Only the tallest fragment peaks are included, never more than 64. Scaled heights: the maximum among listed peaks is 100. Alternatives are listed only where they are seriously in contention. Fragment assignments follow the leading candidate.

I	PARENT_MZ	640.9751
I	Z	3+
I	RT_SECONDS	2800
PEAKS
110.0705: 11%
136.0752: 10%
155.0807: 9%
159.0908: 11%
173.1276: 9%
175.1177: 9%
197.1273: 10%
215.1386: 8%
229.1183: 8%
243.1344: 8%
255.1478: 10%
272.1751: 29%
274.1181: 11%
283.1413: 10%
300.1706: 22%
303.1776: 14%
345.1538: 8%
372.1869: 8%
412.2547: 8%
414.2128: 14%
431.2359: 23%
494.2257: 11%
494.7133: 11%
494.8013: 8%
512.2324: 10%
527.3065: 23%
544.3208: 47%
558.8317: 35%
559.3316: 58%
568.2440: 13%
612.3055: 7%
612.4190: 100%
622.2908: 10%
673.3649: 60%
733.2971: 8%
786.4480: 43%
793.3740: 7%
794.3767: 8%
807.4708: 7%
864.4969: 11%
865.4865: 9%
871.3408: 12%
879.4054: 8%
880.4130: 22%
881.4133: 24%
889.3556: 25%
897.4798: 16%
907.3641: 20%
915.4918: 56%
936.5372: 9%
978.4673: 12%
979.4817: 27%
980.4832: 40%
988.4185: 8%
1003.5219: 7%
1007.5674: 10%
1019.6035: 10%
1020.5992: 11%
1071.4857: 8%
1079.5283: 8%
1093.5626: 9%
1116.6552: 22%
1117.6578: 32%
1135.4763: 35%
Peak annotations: immonium H (110.0705); immonium Y (136.0752); y1 (175.1177); b2-64 (197.1273); y2 (303.1776); y3-17 (414.2128); y3 (431.2359); b9-18^2+ (494.7133); y4 (544.3208); b10^2+ (568.2440); y5 (673.3649); b6 (733.2971); y6 (786.4480); b8-18 (889.3556); y7-18 (897.4798); b8 (907.3641); y7 (915.4918); b9-18 (988.4185); b10 (1135.4763)
Best match: IM(+15.99)HGYDSSVELELQQR [0.99]
Modified residues: oxidation on M2
Chemical formula: C81H129N23O29S
Monoisotopic mass: 1919.9047 Da
Mass error: -0.7 ppm
Bond coverage: 9 of 15
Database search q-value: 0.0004
Neutral mass: 1919.903 Da

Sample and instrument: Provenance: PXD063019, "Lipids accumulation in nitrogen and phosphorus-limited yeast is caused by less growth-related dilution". The study's record names Yarrowia lipolytica and Rhodotorula toruloides. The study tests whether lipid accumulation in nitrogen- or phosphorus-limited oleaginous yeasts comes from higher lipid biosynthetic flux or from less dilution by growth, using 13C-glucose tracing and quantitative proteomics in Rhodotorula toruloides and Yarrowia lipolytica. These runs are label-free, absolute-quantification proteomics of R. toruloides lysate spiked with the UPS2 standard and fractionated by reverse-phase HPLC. Sample conditions: strain: IFO0880; material: cells; method: label-free data-dependent acquisition, Orbitrap Fusion Lumos. Peptides were generated by digestion with trypsin. Fragmentation: HCD.